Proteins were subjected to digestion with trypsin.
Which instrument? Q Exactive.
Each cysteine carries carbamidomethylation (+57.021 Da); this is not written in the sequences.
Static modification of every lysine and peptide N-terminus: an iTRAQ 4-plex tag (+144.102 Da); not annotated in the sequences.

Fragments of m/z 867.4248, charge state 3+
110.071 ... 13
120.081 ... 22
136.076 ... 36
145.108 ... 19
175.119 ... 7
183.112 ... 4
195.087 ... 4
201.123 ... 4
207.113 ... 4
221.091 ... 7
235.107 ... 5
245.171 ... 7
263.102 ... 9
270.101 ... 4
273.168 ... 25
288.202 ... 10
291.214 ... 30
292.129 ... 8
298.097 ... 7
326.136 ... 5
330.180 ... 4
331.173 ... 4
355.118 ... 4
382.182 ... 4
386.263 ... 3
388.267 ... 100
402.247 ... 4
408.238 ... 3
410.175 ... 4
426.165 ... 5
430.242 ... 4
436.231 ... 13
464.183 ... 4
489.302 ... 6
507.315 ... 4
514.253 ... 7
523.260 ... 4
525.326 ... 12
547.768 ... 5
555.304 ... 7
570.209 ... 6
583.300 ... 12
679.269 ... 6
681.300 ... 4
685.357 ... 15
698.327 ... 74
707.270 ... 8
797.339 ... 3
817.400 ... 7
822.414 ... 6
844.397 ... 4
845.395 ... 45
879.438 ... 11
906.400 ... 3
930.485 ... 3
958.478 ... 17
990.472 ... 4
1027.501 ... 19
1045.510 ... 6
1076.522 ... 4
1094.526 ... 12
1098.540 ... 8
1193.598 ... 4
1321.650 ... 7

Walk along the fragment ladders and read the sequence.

The precursor has m/z 867.4248 and charge 3+, which gives a neutral mass of 2599.253 Da.

y series | from C-terminus | start H2O + H+ (19.018):
y1 291.214: +272.196 = K(+144.10)
y2 388.267: +97.053 = P
y3 525.326: +137.059 = H
y4 685.357: +160.031 = C(+57.02)
y5 822.414: +137.057 = H
y6 879.438: +57.024 = G
y8 1094.526: +215.088 = a gap that fits N + T, or Q + S (order open)
y9 1193.598: +99.072 = V
y? 1321.650: +128.052 = a gap that fits Q, or A + G (order open)
MH+ - last y ion: 1278.61 = an unresolved gap

b series (read from the N-terminus; start 1.007, a proton):
b1 273.168: +272.161 = Q with the terminal +144.10
b2 436.231: +163.063 = Y
b3 583.300: +147.069 = F
b4 698.327: +115.027 = D
b5 845.395: +147.068 = F
b6 958.478: +113.083 = L/I
b7 1045.510: +87.032 = S

Given the precursor mass, the b ion at 1045.510 and the y ion at 1321.650 break bonds that are 234.11 apart: a gap that fits A + Y, or F + S, or H + P (order open)

That gives QYFDFLS[234.11][128.052]V[215.088]GHCHPK; these steps do not settle the rest. L = Leu or Ile.

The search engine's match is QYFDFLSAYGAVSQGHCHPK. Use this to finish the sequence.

AY weighs 234.100, for the gap of 234.11.
GA weighs 128.059, for the gap of 128.052.
SQ weighs 215.091, for the gap of 215.088.
Whole peptide: calculated 2599.252 Da, measured 2599.253.

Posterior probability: 99%
What each peak is:
Imm-H: 110.071
Imm-F: 120.081
Imm-Y: 136.076
tag ion: 145.108
internal-LS-18: 183.112
internal-GH: 195.087
internal-LS: 201.123
internal-AY-28: 207.113
internal-YG: 221.091
internal-AY: 235.107
a1: 245.171
internal-FD: 263.102
internal-HC-28: 270.101
b1: 273.168
y1: 291.214
internal-AYG: 292.129
internal-HC: 298.097
internal-GHC: 355.118
y2: 388.267
a2: 408.238
internal-SQGH: 410.175
internal-YFD: 426.165
b2: 436.231
y3-18: 507.315
y3: 525.326
y8^2: 547.768
a3: 555.304
b3: 583.300
b4-17: 681.300
y4: 685.357
b4: 698.327
a5: 817.400
y5: 822.414
b5: 845.395
y6: 879.438
a6: 930.485
b6: 958.478
y7-17: 990.472
b7-18: 1027.501
b7: 1045.510
y8-18: 1076.522
y8: 1094.526
b8-18: 1098.540
y9: 1193.598
y11: 1321.650